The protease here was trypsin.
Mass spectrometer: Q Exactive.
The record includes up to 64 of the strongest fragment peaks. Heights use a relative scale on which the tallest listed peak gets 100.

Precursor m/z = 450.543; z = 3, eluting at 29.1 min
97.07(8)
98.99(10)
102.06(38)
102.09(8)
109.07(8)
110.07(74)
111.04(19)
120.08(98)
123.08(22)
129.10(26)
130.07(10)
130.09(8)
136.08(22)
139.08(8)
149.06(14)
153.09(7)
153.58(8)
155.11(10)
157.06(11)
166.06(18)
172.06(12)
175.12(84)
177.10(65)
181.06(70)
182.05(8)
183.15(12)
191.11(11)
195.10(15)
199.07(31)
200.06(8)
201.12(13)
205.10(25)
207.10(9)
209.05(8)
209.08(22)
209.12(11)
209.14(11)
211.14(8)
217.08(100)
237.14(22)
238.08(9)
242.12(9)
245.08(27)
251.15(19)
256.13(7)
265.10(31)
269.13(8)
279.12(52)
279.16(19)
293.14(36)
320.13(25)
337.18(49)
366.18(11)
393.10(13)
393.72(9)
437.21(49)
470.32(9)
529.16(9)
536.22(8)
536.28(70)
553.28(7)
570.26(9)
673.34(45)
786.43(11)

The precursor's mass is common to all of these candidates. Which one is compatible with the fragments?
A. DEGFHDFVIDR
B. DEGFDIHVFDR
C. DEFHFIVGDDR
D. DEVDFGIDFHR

B - DEGFDIHVFDR. b and y ions matched: 3 for A, 9 for B, 4 for C and 3 for D.

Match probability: 99%
Annotated peaks:
175.12 → y1
437.21 → y3
536.28 → y4
673.34 → y5
337.18 → y5++
786.43 → y6
393.72 → y6++
553.28 → y9++
245.08 → b2
217.08 → a2
177.10 → internal GF-CO
205.10 → internal GF
209.14 → internal HV-CO
237.14 → internal HV
251.15 → internal IH
320.13 → internal GFD
366.18 → internal DIH
102.06 → Imm-E
110.07 → Imm-H
120.08 → Imm-F